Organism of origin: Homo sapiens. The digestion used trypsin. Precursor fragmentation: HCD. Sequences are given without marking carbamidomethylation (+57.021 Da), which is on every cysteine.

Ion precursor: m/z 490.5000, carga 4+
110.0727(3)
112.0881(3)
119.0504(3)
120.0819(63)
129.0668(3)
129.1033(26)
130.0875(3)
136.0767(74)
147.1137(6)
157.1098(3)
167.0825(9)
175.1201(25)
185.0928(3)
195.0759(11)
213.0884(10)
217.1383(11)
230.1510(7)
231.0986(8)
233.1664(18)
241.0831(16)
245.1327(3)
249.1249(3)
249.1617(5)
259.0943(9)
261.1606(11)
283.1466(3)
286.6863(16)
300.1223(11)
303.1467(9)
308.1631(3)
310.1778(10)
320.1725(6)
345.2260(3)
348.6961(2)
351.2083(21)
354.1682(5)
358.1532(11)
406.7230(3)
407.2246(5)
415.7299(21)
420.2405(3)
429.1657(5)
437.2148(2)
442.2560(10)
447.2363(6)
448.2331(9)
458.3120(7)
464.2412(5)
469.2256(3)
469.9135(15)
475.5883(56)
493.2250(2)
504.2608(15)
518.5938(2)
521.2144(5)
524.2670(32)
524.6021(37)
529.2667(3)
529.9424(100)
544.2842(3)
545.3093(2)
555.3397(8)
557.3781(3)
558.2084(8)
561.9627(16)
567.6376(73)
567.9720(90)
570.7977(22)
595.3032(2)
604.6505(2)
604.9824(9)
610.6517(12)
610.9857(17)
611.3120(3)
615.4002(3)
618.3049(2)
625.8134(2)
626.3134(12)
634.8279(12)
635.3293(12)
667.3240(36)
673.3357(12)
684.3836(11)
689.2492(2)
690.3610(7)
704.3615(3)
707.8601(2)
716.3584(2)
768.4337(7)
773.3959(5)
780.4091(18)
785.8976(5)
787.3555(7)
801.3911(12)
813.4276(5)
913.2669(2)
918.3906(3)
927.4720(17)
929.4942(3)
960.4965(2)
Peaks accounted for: 112.0881: imm. R-NH3 | 120.0819: imm. F | 136.0767: imm. Y | 157.1098: y1-H2O | 175.1201: y1 | 231.0986: a2 | 241.0831: b2-H2O | 259.0943: b2 | 286.6863: y4++ | 320.1725: internal-YR | 351.2083: y5++ | 354.1682: b3-H2O | 406.7230: y6-H2O++ | 415.7299: y6++ | 442.2560: y3-NH3 | 448.2331: internal-YRQ | 475.5883: y10+++ | 529.9424: y11+++ | 555.3397: y4-NH3 | 567.6376: y12+++ | 567.9720: y12+++ M+1 | 570.7977: y8++ | 595.3032: internal-RQYF | 610.6517: y13+++ | 610.9857: y13+++ M+1 | 626.3134: y9-NH3++ | 634.8279: y9++ | 635.3293: y9++ M+1 | 673.3357: b5-H2O | 684.3836: y5-NH3 | 704.3615: y10-NH3++ | 785.8976: y11-NH3++ | 801.3911: b6-H2O | 813.4276: y6-NH3 | 960.4965: y7-NH3
Best candidate: EELYRQYFEEIQRR, 99%
Modified residues: none
Molecular formula: C87H131N25O27
Monoisotopic mass: 1957.9646 Da
Precursor error: +3.2 ppm
Backbone bonds with an ion: 10 of 13
Source protein: Nuclear receptor coactivator 5 (NCOA5, Q9HCD5)
Protein positions: 178-191
Organism: Homo sapiens
Stretches of unproven order: Y7-F8, I11-R13